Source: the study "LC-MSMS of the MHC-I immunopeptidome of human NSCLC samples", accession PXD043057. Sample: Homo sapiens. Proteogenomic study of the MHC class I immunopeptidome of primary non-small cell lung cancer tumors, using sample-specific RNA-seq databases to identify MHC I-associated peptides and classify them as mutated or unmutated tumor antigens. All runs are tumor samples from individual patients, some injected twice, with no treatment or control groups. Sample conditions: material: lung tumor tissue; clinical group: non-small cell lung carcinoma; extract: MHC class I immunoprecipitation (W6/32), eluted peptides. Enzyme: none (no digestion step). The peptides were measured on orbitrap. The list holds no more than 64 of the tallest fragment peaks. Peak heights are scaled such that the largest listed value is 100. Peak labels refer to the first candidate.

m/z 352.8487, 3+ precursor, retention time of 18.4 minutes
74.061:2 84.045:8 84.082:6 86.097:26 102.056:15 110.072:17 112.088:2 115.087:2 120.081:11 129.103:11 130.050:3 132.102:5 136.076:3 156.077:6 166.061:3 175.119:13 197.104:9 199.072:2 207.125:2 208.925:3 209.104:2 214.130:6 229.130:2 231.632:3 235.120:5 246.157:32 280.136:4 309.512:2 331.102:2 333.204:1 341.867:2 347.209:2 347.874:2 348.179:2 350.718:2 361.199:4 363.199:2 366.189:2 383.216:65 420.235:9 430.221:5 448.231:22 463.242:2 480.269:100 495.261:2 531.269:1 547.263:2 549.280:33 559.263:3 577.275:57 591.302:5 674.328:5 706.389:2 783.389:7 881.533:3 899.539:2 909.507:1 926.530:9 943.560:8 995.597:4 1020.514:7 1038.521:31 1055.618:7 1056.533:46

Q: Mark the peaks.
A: 84.045 is E-H2O immonium | 102.056 is E immonium | 110.072 is H immonium | 112.088 is R-NH3 immonium | 120.081 is F immonium | 175.119 is y1 | 197.104 is b2-NH3 | 207.125 is internal PH-CO | 209.104 is internal HA | 214.130 is b2 | 229.130 is y2-NH3 | 235.120 is internal PH | 246.157 is y2 | 280.136 is b5-H2O++ | 333.204 is a3 | 361.199 is b3 | 366.189 is y3-NH3 | 383.216 is y3 | 420.235 is a4 | 430.221 is b4-H2O | 448.231 is b4 | 463.242 is y4-NH3 | 480.269 is y4 | 549.280 is a5 | 559.263 is b5-H2O | 577.275 is b5 | 591.302 is y5-H2O | 674.328 is b6 | 1056.533 is precursor

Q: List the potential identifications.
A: GRFSEPHAR [0.99]